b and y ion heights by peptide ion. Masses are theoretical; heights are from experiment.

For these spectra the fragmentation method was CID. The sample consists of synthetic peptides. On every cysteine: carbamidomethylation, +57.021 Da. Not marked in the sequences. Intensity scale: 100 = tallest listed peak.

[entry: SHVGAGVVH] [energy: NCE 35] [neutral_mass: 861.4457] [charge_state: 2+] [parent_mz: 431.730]
#MZ, abundance, Ion
156.0768, 51, y1
225.0982, 94, b2
255.1452, 12, y2
324.1666, 76, b3
354.2136, 4, y3
381.1881, 6, b4
388.2141, 22, y8(2+)
411.2350, 20, y4
452.2252, 8, b5
482.2722, 7, y5
509.2467, 2, b6
539.2936, 96, y6
608.3151, 12, b7
638.3621, 100, y7
707.3835, 59, b8
//

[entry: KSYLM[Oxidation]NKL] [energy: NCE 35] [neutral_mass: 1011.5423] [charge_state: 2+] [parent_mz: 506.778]
#MZ, abundance, Ion
216.1343, 8, b2
246.6445, 1, b4(2+)
260.1969, 6, y2
261.1412, 3, y4(2+)
374.2398, 13, y3
377.1836, 1, b6(2+)
379.1976, 8, b3
399.2149, 5, y6(2+)
441.2311, 33, b7(2+)
442.7310, 29, y7(2+)
492.2816, 36, b4
521.2752, 13, y4
634.3593, 17, y5
639.3171, 20, b5
753.3600, 20, b6
797.4226, 31, y6
881.4550, 19, b7
884.4546, 100, y7
//

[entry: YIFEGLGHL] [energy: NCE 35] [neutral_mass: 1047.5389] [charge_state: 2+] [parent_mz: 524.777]
#MZ, abundance, Ion
277.1547, 32, b2
326.1823, 6, y3
386.7030, 6, y7(2+)
424.2231, 6, b3
439.2664, 3, y4
443.2451, 1, y8(2+)
459.2294, 8, b8(2+)
496.2878, 21, y5
553.2657, 6, b4
610.2871, 1, b5
625.3304, 11, y6
723.3712, 4, b6
772.3988, 100, y7
885.4828, 2, y8
917.4516, 2, b8
//

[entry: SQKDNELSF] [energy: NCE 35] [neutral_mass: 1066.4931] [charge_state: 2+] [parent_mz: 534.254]
#MZ, abundance, Ion
166.0863, 27, y1
216.0979, 15, b2
253.1183, 76, y2
344.1928, 3, b3
351.6563, 1, b6(2+)
366.2024, 8, y3
408.1983, 8, b7(2+)
426.7085, 1, y7(2+)
451.7143, 65, b8(2+)
459.2198, 6, b4
490.7378, 10, y8(2+)
495.2449, 6, y4
573.2627, 9, b5
609.2878, 2, y5
702.3053, 20, b6
724.3148, 5, y6
815.3893, 100, b7
852.4098, 36, y7
902.4214, 42, b8
//

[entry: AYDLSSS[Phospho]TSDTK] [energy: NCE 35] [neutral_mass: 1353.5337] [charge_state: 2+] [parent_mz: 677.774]
#MZ, abundance, Ion
235.1077, 21, b2
248.1605, 18, y2
350.1347, 100, b3
359.6364, 1, y6(2+)
363.1874, 15, y3
403.1524, 22, y7(2+)
446.6684, 5, y8(2+)
450.2195, 39, y4
463.2187, 35, b4
503.2104, 20, y9(2+)
550.2507, 26, b5
551.2672, 30, y5
560.7239, 37, y10(2+)
637.2828, 15, b6
642.2556, 23, y11(2+)
804.2811, 2, b7
805.2975, 26, y7
892.3295, 83, y8
905.3288, 2, b8
1005.4136, 24, y9
1107.3878, 19, b10
1120.4406, 73, y10
1208.4354, 22, b11
//

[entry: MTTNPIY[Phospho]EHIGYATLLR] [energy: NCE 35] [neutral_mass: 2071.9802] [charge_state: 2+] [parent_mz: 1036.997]
#MZ, abundance, Ion
401.2871, 3, y3
448.1860, 3, b4
453.7740, 9, y8(2+)
502.3347, 10, y4
522.3035, 1, y9(2+)
545.2388, 2, b5
573.3719, 19, y5
586.8248, 1, y10(2+)
640.7727, 3, b10(2+)
658.3229, 2, b6
708.3396, 5, y11(2+)
736.4352, 14, y6
764.8816, 4, y12(2+)
786.3336, 1, b13(2+)
793.4567, 86, y7
813.4080, 100, y13(2+)
870.4294, 33, y14(2+)
901.3525, 8, b7
906.5407, 29, y8
920.9533, 21, y15(2+)
949.9415, 2, b16(2+)
971.4771, 5, y16(2+)
1043.5996, 20, y9
1167.4540, 18, b9
1172.6422, 33, y10
1280.5381, 31, b10
1337.5596, 6, b11
1415.6719, 31, y11
1500.6229, 8, b12
1528.7560, 6, y12
1571.6600, 5, b13
1625.8087, 28, y13
1739.8517, 2, y14
1785.7917, 2, b15
1840.8993, 1, y15
1898.8759, 7, b16
//

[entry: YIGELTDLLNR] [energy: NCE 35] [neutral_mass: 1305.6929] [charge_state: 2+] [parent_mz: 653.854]
#MZ, abundance, Ion
277.1547, 18, b2
289.1619, 9, y2
334.1761, 4, b3
402.2459, 11, y3
422.7480, 1, y7(2+)
463.2187, 13, b4
515.3300, 12, y4
572.3220, 7, y10(2+)
576.3028, 12, b5
630.3569, 22, y5
677.3505, 4, b6
731.4046, 53, y6
792.3774, 6, b7
844.4887, 39, y7
905.4615, 6, b8
973.5313, 6, y8
1018.5455, 7, b9
1030.5527, 100, y9
1132.5885, 2, b10
//

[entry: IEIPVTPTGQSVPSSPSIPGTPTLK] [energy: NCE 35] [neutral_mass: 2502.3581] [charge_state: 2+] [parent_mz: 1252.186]
#MZ, abundance, Ion
458.2973, 6, y4
552.3392, 2, b5
559.3450, 2, y5
653.3868, 7, b6
713.4192, 81, y7
826.5033, 2, y8
851.4873, 2, b8
908.5088, 1, b9
925.9965, 7, y19(2+)
976.5204, 11, y20(2+)
1010.5881, 22, y10
1036.5674, 5, b10
1074.5809, 73, y22(2+)
1097.6201, 6, y11
1123.5994, 5, b11
1131.1230, 18, y23(2+)
1184.6521, 2, y12
1222.6677, 47, b12
1281.7048, 100, y13
1380.7733, 7, y14
1406.7526, 2, b14
1467.8053, 8, y15
1493.7845, 12, b15
1595.8639, 1, y16
1652.8854, 2, y17
1677.8694, 1, b17
1790.9535, 36, b18
1850.9858, 19, y19
1952.0334, 6, y20
//

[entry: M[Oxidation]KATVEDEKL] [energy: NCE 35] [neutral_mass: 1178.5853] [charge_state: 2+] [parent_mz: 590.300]
#MZ, abundance, Ion
260.1969, 14, y2
276.1376, 20, b2
347.1747, 18, b3
389.2395, 54, y3
396.1838, 2, b7(2+)
448.2224, 10, b4
452.7347, 1, y8(2+)
460.7051, 2, b8(2+)
504.2664, 17, y4
516.7822, 10, y9(2+)
524.7526, 30, b9(2+)
547.2908, 22, b5
633.3090, 17, y5
676.3334, 20, b6
732.3774, 16, y6
791.3604, 100, b7
833.4251, 42, y7
904.4622, 62, y8
920.4030, 68, b8
1032.5571, 3, y9
1048.4979, 5, b9
//

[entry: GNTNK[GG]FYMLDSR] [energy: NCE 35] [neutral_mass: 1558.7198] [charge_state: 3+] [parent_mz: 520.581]
#MZ, abundance, Ion
172.0717, 3, b2
175.1190, 3, y1
245.6346, 8, y4(2+)
262.1510, 27, y2
273.1194, 2, b3
311.1549, 29, y5(2+)
315.1537, 1, b5(2+)
377.1779, 74, y3
387.1623, 4, b4
388.6879, 15, b6(2+)
392.6866, 37, y6(2+)
466.2207, 10, y7(2+)
470.2196, 52, b7(2+)
490.2620, 100, y4
535.7398, 23, b8(2+)
587.2897, 7, y8(2+)
592.2819, 30, b9(2+)
621.3025, 79, y5
629.3002, 11, b5
644.3112, 14, y9(2+)
649.7953, 17, b10(2+)
693.3113, 3, b11(2+)
694.8350, 31, y10(2+)
751.8564, 3, y11(2+)
776.3686, 18, b6
784.3658, 28, y6
931.4342, 1, y7
939.4319, 11, b7
1070.4724, 3, b8
//

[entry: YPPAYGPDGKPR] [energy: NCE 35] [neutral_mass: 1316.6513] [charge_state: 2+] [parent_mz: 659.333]
#MZ, abundance, Ion
261.1234, 11, b2
272.1717, 4, y2
358.1761, 2, b3
429.2133, 8, b4
445.2299, 5, y8(2+)
457.2881, 21, y4
529.2749, 62, y10(2+)
572.3151, 1, y5
577.8013, 100, y11(2+)
592.2766, 16, b5
649.2980, 13, b6
669.3679, 8, y6
726.3893, 29, y7
861.3777, 13, b8
889.4526, 18, y8
960.4897, 7, y9
1046.4941, 6, b10
1057.5425, 94, y10
//